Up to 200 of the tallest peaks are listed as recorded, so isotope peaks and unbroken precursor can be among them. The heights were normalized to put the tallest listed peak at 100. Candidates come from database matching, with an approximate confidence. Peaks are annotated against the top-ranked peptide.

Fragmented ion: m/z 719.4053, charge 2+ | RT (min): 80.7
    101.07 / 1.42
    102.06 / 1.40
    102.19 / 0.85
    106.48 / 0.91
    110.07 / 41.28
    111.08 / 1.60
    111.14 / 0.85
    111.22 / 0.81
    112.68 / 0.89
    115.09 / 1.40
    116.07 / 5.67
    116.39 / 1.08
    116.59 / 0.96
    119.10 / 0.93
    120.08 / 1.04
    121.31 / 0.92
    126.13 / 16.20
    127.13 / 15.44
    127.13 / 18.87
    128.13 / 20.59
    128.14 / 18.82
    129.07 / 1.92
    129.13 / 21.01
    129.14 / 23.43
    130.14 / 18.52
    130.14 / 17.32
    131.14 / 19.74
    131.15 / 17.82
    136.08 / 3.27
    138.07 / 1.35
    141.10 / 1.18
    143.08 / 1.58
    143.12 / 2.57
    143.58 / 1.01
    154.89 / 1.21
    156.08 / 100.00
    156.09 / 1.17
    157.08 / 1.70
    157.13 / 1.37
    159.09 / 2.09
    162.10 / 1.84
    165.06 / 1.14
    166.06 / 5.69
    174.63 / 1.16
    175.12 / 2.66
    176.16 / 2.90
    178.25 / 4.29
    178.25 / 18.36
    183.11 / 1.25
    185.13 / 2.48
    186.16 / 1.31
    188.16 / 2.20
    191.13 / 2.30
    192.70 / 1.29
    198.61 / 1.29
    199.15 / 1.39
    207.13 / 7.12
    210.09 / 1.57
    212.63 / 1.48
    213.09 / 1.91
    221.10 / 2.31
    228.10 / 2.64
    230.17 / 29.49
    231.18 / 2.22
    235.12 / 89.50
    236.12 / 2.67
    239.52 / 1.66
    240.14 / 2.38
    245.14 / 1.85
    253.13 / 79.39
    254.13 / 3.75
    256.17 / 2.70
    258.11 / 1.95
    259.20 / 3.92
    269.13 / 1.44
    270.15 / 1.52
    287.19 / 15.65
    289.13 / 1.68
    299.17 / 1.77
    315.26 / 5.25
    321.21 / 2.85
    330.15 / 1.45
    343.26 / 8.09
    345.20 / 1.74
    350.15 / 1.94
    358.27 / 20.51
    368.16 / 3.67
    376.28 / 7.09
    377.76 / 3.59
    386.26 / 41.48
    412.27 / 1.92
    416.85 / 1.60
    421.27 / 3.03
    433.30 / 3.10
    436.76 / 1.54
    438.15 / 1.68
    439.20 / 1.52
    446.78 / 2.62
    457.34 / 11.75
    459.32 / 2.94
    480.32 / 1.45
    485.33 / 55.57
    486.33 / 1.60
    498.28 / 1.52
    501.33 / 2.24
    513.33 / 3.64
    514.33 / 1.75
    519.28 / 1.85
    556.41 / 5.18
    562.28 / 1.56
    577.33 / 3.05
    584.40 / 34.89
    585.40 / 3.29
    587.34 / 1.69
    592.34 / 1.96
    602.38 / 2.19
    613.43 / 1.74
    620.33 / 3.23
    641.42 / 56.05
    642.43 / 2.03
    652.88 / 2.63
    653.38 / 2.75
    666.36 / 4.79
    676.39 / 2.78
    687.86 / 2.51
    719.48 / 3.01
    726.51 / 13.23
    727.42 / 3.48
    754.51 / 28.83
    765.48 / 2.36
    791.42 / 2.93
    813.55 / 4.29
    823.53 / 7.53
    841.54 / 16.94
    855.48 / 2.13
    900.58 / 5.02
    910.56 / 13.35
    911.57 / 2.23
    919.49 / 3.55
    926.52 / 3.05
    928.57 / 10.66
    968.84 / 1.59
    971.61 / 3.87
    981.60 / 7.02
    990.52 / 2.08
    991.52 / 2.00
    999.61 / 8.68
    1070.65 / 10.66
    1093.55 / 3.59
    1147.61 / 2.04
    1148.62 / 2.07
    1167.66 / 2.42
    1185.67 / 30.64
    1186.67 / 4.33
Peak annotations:
156.08,y1+ +H
253.13,y2+ +P
368.16,y3+ +D
439.20,y4+ +A
287.19,b1+ +(tmt)-G
386.26,b2+ +V
485.33,b3+ +V
584.40,b4+ +V
641.42,b5+ +G
754.51,b6+ +L
841.54,b7+ +S
928.57,b8+ +S
999.61,b9+ +A
1070.65,b10+ +A
1185.67,b11+ +D
138.07,y1-H2O+
235.12,y2-H2O+
350.15,y3-H2O+
823.53,b7-H2O+
910.56,b8-H2O+
981.60,b9-H2O+
1167.66,b11-H2O+
259.20,a1+
358.27,a2+
457.34,a3+
556.41,a4+
613.43,a5+
726.51,a6+
813.55,a7+
900.58,a8+
971.61,a9+
115.09,int(AA-CO)
143.08,int(AA)
199.15,int(VV)
213.09,int(DP)
256.17,int(VVG)
258.11,int(AAD)
110.07,imm H
230.17,whole tag
126.13,reporter
127.13,reporter
127.13,reporter
128.13,reporter
128.14,reporter
129.13,reporter
129.14,reporter
130.14,reporter
130.14,reporter
131.14,reporter
131.15,reporter
111.08,imm H isotope
157.08,y1+ isotope
231.18,whole tag isotope
236.12,y2-H2O+ isotope
254.13,y2+ isotope
486.33,b3+ isotope
585.40,b4+ isotope
642.43,b5+ isotope
911.57,b8-H2O+ isotope
1186.67,b11+ isotope
Best candidate: (tmt)-GVVVGLSSAADPH, 99%
Modifications: a TMT 6/10/11-plex tag on the N-terminus; Theoretical neutral mass: 1436.7826 Da; Intensity explained: 81%; Cleavages seen: 12 of 12; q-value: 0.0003; Peptide ends: one end was not made by the enzyme; Stretches of unproven order: none

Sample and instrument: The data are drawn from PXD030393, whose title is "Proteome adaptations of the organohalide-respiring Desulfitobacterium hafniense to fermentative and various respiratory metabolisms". Source organism: Desulfitobacterium hafniense DCB-2. Sample conditions: strain: DCB-2; material: cells; extract: OFF-Gel peptide fraction; fraction: 05. Protein digestion was performed with trypsin. MS/MS on Orbitrap Fusion Lumos, fragmentation by HCD.